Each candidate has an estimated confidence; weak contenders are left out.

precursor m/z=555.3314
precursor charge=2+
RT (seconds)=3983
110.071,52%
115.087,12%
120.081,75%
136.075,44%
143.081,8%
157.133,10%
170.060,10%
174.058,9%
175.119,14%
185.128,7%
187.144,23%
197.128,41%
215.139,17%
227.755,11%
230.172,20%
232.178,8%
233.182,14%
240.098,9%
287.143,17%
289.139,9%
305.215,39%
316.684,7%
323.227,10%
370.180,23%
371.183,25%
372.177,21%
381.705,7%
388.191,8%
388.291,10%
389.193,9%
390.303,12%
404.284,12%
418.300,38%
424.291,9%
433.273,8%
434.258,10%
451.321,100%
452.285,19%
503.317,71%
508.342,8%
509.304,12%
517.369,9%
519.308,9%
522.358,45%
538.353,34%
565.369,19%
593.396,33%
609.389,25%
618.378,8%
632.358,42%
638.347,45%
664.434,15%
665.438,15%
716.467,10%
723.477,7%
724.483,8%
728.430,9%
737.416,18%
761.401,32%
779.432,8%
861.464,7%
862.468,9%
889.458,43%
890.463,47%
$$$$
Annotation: 451.321 = y1 +K[TMTpro], 538.353 = y2 +S, 609.389 = y3 +A, 174.058 = b1 +[Acetyl]-M, 287.143 = b2 +L, 388.191 = b3 +T, 370.180 = b3-H2O, 305.215 = whole tag
Possible identities:
1) [Acetyl]-MLTLASK[TMTpro]	almost certain
Mods: acetylation on the N-terminus and a TMTpro tag on K7; Molecular formula: C43[13C]7H89N9[15N]2O14S; Mass error: -0.4 ppm; Matched intensity: 19%; Cleavages seen: 6 of 6; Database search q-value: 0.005; Source protein: NEDD8-conjugating enzyme UBE2F (UBE2F, Q969M7); Location: 1-7; Taxon: Homo sapiens

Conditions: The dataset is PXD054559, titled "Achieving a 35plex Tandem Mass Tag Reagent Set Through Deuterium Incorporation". The sample was prepared from Homo sapiens. The sample: material: cells. Protease for the digest: trypsin. For these spectra the fragmentation method was HCD.